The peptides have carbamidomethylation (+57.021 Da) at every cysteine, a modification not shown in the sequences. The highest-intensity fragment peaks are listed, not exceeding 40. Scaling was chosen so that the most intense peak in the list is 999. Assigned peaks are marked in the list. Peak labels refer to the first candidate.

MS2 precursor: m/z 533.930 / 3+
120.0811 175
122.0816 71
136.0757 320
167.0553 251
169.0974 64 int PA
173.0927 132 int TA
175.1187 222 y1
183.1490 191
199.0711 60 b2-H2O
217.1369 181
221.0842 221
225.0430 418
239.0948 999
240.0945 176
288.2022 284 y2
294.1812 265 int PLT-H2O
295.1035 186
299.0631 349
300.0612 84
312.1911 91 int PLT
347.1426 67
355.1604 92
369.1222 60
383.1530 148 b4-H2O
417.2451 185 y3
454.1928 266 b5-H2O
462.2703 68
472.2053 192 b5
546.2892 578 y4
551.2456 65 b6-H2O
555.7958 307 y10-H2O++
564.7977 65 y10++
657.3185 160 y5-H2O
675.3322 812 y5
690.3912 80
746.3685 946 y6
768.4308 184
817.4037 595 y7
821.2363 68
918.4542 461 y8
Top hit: Q[+0.9840]SSPAPLTAAEEELR - 0.90
Theoretical neutral mass: 1598.7788 Da
Explained intensity: 58%
Cleavages seen: 9 of 14
Species: Homo sapiens
Order not shown by the fragments: Q1-A5, P6-L7

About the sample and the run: The sample was sourced from Homo sapiens. The peptide ions were fragmented by HCD.